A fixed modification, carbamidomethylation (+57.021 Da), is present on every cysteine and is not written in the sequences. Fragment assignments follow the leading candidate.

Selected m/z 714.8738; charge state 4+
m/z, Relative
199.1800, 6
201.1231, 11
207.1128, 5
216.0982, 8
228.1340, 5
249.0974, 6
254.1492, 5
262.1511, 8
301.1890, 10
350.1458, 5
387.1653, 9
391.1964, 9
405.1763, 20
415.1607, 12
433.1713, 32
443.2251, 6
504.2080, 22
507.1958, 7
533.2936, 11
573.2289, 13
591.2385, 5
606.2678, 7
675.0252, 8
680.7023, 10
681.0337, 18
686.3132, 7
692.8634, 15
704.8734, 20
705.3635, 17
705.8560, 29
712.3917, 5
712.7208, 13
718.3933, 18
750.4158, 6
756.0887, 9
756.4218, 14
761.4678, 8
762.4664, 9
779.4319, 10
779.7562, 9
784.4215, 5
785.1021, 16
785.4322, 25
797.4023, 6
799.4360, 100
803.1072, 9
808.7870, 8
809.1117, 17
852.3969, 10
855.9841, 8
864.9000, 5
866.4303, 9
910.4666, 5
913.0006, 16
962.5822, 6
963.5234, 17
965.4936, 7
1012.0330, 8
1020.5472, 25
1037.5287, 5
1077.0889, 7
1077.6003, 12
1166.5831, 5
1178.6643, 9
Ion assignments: y(13)^2+ = 799.4360; y(13)^3+ = 533.2936; y(14)^2+ +I = 855.9841; y(15)^2+ +N = 913.0006; y(16)^2+ +T = 963.5234; y(17)^2+ +N = 1020.5472; y(17)^3+ = 680.7023; y(18)^2+ +L = 1077.0889; y(18)^3+ = 718.3933; y(19)^3+ +L = 756.0887; y(20)^3+ +S = 785.1021; y(21)^3+ +A = 808.7870; b(4) = 433.1713; b(5) +A = 504.2080; b(6) +S = 591.2385; y(17)-NH3^2+ = 1012.0330; b(4)-H2O = 415.1607; b(6)-H2O = 573.2289; b(7)-H2O = 686.3132; a(4) = 405.1763; SL internal = 201.1231; NT internal = 216.0982; LN internal = 228.1340; LNTN internal = 443.2251; y(17)^3+ iso1 = 681.0337; y(19)^3+ iso1 = 756.4218; y(20)^3+ iso1 = 785.4322
Hits:
1. (pyro)-QSSFASLLNTNIPIGNKKEEEELRR, 0.90
Modifications: cyclisation to pyroglutamate on the N-terminus
Molecular formula: C123H202N36O42
Precursor mass error: -4.1 ppm
Intensity explained: 57%
Backbone bonds with an ion: 9 of 24
From protein: Ubiquitin carboxyl-terminal hydrolase 34 (USP34, Q70CQ2)
Protein's organism: Homo sapiens
Order not shown by the fragments: Q1-F4, P13-R25

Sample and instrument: The sample was obtained from Homo sapiens. Sample details: strain: U2OS; treatment: hydroxyurea; time: 24 h; extract: His10-SUMO-2 conjugate purification (denaturing). The digest was prepared with trypsin. Fragmentation mode: HCD.